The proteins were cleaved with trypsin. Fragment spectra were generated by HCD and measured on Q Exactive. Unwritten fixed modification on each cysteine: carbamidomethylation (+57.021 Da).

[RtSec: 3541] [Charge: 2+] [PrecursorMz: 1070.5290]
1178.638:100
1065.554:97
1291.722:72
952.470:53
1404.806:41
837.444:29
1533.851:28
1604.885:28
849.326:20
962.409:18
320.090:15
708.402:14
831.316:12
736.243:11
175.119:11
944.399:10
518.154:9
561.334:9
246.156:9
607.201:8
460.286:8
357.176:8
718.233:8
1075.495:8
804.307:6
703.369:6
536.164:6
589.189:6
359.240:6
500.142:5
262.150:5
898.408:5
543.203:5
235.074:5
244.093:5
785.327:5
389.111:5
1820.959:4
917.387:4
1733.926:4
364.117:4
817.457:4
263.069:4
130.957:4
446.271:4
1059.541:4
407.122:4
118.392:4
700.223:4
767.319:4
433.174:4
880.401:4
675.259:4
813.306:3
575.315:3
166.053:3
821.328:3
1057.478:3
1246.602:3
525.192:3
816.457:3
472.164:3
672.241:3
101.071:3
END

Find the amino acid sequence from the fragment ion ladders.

The precursor sits at m/z 1070.5290 with charge 2+, so the neutral mass is 2139.043 Da.

Reading the y ions from the C-terminus, with water plus a proton (19.018) as the start:
y1 175.119: +156.101 = R
y2 246.156: +71.037 = A
y3 359.240: +113.084 = L/I
y4 460.286: +101.046 = T
y5 561.334: +101.048 = T
y6 708.402: +147.068 = F
y7 837.444: +129.042 = E
y8 952.470: +115.026 = D
y9 1065.554: +113.084 = L/I
y10 1178.638: +113.084 = L/I
y11 1291.722: +113.084 = L/I
y12 1404.806: +113.084 = L/I
y13 1533.851: +129.045 = E
y14 1604.885: +71.034 = A
y15 1733.926: +129.041 = E
y16 1820.959: +87.033 = S
From the last y ion up to MH+: 319.09 = an open gap

b series | from N-terminus | start H+ (1.007):
b ion 320.090: +319.083 = an open gap
b ion 407.122: +87.032 = S
b ion 536.164: +129.042 = E
b ion 607.201: +71.037 = A
b ion 736.243: +129.042 = E
b ion 849.326: +113.083 = L/I
b ion 962.409: +113.083 = L/I
b ion 1075.495: +113.086 = L/I

Partial sequence: [319.083]SEAELLLLDEFTTLAR. Each L may be isoleucine.

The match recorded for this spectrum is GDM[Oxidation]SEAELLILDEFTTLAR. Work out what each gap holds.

GDM[Oxidation] accounts for the 319.083 gap (calc. 319.084).
Whole peptide: calculated 2139.041 Da, measured 2139.043.

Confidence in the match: almost certain
Ion assignments:
1178.638	y10
1065.554	y9
1291.722	y11
952.470	y8
1404.806	y12
837.444	y7
1533.851	y13
1604.885	y14
849.326	b8
962.409	b9
320.090	b3
708.402	y6
831.316	b8-H2O
736.243	b7
175.119	y1
944.399	b9-H2O
518.154	b5-H2O
561.334	y5
246.156	y2
607.201	b6
460.286	y4
718.233	b7-H2O
1075.495	b10
536.164	b5
589.189	b6-H2O
359.240	y3
898.408	b9-CH4SO
543.203	b6-CH4SO
235.074	int M[Oxidation]S
785.327	b8-CH4SO
389.111	b4-H2O
1820.959	y16
1733.926	y15
364.117	int M[Oxidation]SE
263.069	int DM[Oxidation]
407.122	b4
821.328	a8
1057.478	b10-H2O
472.164	b5-CH4SO
672.241	b7-CH4SO